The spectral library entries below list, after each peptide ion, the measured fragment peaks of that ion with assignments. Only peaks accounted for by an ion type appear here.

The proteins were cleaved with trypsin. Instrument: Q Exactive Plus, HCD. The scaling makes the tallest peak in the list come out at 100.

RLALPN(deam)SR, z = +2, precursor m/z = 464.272
70.066 29 Imm-P
86.097 49 Imm-L/I
112.087 7 Imm-R-NH3
157.108 5 y1-H2O
158.092 5 y1-NH3
175.119 13 y1
245.124 5 y2-NH3
262.150 100 y2
454.313 6 b4
455.760 6 precursor-NH3++
649.365 8 b6-NH3
658.352 3 y6
666.392 49 b6
771.435 4 y7
How sure: high